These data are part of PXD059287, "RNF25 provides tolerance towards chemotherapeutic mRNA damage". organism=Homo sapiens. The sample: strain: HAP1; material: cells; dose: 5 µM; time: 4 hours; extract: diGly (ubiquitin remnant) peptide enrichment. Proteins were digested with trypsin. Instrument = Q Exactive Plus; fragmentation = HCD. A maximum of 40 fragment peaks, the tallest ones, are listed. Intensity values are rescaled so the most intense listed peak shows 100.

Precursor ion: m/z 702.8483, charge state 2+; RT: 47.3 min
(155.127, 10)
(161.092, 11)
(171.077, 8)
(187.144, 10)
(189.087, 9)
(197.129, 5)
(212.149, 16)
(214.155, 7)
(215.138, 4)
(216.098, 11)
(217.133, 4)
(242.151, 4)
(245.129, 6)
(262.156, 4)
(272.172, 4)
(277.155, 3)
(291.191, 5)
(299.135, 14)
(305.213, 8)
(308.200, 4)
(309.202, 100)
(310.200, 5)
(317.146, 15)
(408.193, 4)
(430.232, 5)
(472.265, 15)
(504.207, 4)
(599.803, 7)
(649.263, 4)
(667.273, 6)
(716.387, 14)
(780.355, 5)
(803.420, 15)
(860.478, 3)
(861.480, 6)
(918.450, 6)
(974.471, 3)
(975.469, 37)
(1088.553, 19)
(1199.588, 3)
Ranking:
- TSQLGDSPFYPGK[Label:13C(6)15N(2)]: 0.99
Modifications: a heavy SILAC label on K13
Molecular formula: C57[13C]6H93N13[15N]2O21
Mass error: +0.6 ppm
Share of listed intensity explained: 81%
Backbone bonds with an ion: 10 of 12
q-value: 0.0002
Source protein: Nuclear pore complex protein Nup153 (NUP153, P49790)
Order taken from the database: T1-S2, P8-F9
Assignments:
(155.127, 10) <y1>
(161.092, 11) <a2>
(171.077, 8) <b2-H2O>
(187.144, 10) <none>
(189.087, 9) <b2>
(197.129, 5) <none>
(212.149, 16) <y2>
(214.155, 7) <int. QL-CO>
(215.138, 4) <none>
(216.098, 11) <int. SQ>
(217.133, 4) <int. PF-CO>
(242.151, 4) <int. QL>
(245.129, 6) <int. PF>
(262.156, 4) <none>
(272.172, 4) <none>
(277.155, 3) <none>
(291.191, 5) <y3-H2O>
(299.135, 14) <b3-H2O>
(305.213, 8) <none>
(308.200, 4) <none>
(309.202, 100) <y3>
(310.200, 5) <none>
(317.146, 15) <b3>
(408.193, 4) <int. PFY>
(430.232, 5) <b4>
(472.265, 15) <y4>
(504.207, 4) <none>
(599.803, 7) <y11-H2O 2+>
(649.263, 4) <none>
(667.273, 6) <none>
(716.387, 14) <y6>
(780.355, 5) <none>
(803.420, 15) <y7>
(860.478, 3) <none>
(861.480, 6) <none>
(918.450, 6) <y8>
(974.471, 3) <none>
(975.469, 37) <y9>
(1088.553, 19) <y10>
(1199.588, 3) <y11-NH3>